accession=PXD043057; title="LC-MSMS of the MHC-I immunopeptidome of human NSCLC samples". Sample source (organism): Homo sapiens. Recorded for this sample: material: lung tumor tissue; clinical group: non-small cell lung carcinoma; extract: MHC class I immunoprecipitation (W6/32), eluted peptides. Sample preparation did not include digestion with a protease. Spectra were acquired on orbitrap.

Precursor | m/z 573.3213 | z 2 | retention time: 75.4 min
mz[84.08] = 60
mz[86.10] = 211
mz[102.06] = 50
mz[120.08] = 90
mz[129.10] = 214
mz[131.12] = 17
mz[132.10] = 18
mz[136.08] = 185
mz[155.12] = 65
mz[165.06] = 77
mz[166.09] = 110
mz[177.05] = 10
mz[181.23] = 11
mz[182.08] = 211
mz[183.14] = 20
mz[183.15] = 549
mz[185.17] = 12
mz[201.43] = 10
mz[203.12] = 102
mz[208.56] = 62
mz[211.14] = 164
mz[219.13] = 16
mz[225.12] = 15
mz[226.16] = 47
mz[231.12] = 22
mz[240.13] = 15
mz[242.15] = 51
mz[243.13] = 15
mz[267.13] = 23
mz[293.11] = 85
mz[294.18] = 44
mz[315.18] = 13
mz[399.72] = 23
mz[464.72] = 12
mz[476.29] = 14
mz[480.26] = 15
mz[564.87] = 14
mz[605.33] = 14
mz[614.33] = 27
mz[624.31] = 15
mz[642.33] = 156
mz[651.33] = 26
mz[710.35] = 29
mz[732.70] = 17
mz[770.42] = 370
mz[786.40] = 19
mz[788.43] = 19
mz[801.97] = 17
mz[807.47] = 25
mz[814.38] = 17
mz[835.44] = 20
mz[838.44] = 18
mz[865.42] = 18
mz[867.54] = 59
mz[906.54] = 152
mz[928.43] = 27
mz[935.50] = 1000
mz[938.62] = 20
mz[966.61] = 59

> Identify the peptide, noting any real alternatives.
PLPKETWKF (confidence 99%)

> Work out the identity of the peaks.
84.08 [Imm-K-NH3] | 86.10 [Imm-L/I] | 102.06 [Imm-E] | 120.08 [Imm-F] | 166.09 [y1] | 183.15 [a2] | 211.14 [b2] | 226.16 [internal PK] | 294.18 [y2] | 315.18 [internal WK] | 480.26 [y3] | 642.33 [internal PKETW] | 710.35 [y5] | 770.42 [internal PKETWK] | 835.44 [b7-NH3] | 838.44 [y6] | 935.50 [y7]

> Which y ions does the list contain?
y1, y2, y3, y5, y6 and y7.

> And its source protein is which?
Acyloxyacyl hydrolase (AOAH, P28039), residues 127 to 135.